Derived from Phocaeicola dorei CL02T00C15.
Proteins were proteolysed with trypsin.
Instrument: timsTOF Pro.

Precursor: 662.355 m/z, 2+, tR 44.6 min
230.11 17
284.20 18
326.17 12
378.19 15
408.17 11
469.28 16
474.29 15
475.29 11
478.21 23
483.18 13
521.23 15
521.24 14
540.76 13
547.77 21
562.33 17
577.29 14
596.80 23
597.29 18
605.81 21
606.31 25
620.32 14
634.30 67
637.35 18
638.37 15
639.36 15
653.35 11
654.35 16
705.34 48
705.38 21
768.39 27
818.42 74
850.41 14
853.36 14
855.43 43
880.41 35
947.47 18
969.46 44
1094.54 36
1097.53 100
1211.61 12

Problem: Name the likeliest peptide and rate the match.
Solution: {"ILGANSMYDIVK": "99%"}

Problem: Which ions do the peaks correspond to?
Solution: 1097.53 y10 | 969.46 y8 | 855.43 y7 | 768.39 y6 | 606.31 y11++ isotope | 596.80 y11-H2O++ | 605.81 y11++ | 284.20 b3 | 637.35 y5 | 597.29 y11-NH3++ | 469.28 b5 | 474.29 y4 | 620.32 y5-NH3 | 850.41 b8 | 540.76 y10-NH3++ | 653.35 parent-H2O++

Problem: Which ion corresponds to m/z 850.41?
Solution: At m/z 850.41: b8, corresponding to the first 8 residues (ILGANSMY), charge 1+.

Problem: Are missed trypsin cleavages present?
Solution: Zero missed sites.